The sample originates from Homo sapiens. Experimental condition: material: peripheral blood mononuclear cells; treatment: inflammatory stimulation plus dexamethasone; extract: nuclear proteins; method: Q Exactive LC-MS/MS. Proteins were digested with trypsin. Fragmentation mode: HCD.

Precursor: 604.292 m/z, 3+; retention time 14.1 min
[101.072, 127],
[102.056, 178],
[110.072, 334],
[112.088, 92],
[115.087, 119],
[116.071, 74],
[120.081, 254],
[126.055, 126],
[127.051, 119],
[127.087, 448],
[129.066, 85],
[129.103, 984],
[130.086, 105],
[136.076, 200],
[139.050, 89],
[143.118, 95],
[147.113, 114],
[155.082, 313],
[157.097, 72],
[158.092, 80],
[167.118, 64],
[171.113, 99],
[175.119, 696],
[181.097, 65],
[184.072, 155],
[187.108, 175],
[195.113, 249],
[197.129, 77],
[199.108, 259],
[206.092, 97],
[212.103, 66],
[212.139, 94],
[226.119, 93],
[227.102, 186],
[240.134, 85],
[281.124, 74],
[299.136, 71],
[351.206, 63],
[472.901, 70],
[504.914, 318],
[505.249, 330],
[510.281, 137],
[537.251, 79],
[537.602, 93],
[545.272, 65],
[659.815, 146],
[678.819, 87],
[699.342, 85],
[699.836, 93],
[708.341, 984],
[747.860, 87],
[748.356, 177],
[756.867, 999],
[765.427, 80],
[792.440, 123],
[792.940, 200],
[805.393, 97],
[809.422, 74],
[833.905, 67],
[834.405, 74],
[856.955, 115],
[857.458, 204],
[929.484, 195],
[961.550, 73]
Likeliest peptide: GSGPPPTEEEEGERALR, 90%
Modifications: none
Calculated mass: 1809.8493 Da
Bond coverage: 7 of 16
Organism: Homo sapiens
Neutral mass: 1809.854 Da
Residues whose order the peaks leave open: G1-S2, T7-E11, G12-L16
Peak labels: 102.056 imm(E); 112.088 imm(R-NH3); 127.051 b2-H2O; 158.092 y1-NH3; 175.119 y1; 184.072 b3-H2O; 281.124 b4-H2O; 299.136 b4; 351.206 y6++; 659.815 y11++; 699.342 y12-H2O++; 708.341 y12++; 747.860 y13-H2O++; 748.356 y13-NH3++; 756.867 y13++; 805.393 y14++; 833.905 y15++; 834.405 y15++ isotope